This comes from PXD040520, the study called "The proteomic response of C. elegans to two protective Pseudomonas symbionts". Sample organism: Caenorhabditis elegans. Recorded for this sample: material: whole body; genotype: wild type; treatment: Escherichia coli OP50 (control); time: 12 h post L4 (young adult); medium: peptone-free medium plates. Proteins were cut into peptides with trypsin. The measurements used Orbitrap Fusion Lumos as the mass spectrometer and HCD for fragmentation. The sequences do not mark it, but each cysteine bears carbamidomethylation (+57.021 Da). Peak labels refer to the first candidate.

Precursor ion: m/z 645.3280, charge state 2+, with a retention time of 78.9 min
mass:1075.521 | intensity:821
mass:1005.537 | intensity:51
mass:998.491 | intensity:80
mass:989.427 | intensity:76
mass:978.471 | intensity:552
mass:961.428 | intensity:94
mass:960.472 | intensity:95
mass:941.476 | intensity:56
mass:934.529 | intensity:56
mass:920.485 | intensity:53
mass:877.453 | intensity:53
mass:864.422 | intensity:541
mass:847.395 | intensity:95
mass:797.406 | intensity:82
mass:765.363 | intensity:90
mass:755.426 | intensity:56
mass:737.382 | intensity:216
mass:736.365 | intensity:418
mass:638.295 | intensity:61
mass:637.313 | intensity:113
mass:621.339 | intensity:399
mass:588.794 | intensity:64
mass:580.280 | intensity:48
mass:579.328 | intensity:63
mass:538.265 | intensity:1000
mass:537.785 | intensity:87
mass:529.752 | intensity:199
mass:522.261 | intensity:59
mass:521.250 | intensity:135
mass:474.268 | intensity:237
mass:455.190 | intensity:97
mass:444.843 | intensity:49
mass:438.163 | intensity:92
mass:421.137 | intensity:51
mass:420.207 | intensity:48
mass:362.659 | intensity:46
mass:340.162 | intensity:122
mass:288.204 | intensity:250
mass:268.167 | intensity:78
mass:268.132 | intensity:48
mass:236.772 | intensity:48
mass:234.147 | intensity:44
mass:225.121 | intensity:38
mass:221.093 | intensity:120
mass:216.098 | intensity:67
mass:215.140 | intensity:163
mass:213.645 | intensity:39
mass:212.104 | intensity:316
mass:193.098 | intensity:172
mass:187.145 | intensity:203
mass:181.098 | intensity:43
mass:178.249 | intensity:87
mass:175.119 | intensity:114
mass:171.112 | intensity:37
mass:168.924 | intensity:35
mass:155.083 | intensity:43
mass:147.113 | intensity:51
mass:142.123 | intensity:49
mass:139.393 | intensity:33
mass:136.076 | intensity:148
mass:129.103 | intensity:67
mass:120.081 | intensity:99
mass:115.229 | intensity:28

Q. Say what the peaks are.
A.
* 175.119 = y1+ +R
* 288.204 = y2+ +I
* 474.268 = y4+ +GE
* 621.339 = y5+ +F
* 736.365 = y6+ +D
* 864.422 = y7+ +Q
* 978.471 = y8+ +N
* 1075.521 = y9+ +P
* 538.265 = y9++
* 588.794 = y10++ +T
* 215.140 = b2+ +LT
* 847.395 = y7-NH3+
* 529.752 = y9-NH3++
* 580.280 = y10-NH3++
* 187.145 = a2+
* 212.104 = int(PN)
* 340.162 = int(PNQ)
* 455.190 = int(PNQD)
* 120.081 = immonium F

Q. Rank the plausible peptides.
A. LTPNQDFGEIR
Probability: 99%

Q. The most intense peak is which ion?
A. Assignment for m/z 538.265: y9++, i.e. the last 9 residues (PNQDFGEIR), charge 2+.